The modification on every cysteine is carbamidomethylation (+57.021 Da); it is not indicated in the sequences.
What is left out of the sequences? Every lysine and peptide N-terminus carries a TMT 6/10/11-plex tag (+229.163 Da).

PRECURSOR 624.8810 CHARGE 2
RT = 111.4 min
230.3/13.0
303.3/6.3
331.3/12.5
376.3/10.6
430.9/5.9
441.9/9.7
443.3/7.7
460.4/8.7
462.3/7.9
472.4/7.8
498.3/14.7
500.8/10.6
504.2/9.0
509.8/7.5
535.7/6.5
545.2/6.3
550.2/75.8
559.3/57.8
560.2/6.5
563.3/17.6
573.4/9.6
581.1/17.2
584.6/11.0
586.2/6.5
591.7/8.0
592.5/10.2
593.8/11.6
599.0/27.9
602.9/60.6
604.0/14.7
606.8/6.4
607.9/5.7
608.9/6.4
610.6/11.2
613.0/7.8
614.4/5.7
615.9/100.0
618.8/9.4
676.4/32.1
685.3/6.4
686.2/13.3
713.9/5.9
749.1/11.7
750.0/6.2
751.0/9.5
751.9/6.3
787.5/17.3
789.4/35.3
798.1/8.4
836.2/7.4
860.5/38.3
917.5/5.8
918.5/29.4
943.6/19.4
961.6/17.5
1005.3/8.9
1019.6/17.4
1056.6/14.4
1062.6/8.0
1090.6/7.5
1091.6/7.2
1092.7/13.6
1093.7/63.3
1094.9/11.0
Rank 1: TMTLLATLR
Reliability: near certain, 99%
Elemental formula: C52[13C]4H102N13[15N]O15S | Matched intensity: 36% | Backbone bonds with an ion: 7 of 8 | Protein: Dynein heavy chain, cytoplasmic (PAPYR_1884, A0ABQ8UVI2) | Location: 2622-2630 | Protein's organism: Paratrimastix pyriformis | Measured neutral mass: 1247.747 Da | Residues the ladder does not order: L8-R9
Fragment matches: {"303.3": "a1", "331.3": "b1", "443.3": "y4-NH3", "460.4": "y4", "462.3": "b2", "545.2": "b3-H2O", "563.3": "b3", "573.4": "y5", "615.9": "parent-H2O²⁺", "676.4": "b4", "787.5": "y7", "789.4": "b5", "860.5": "b6", "918.5": "y8", "943.6": "b7-H2O", "961.6": "b7", "1056.6": "b8-H2O"}

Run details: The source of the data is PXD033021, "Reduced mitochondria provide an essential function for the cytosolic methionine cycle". The sample was sourced from Paratrimastix pyriformis. Sample details: material: cells; tmt channels: differential centrifugation subcellular fractions (LOPIT). Enzymatic digestion was performed using trypsin. Fragment spectra were generated by CID and measured on Orbitrap Fusion. Expect fragment mass errors of up to 0.5 m/z.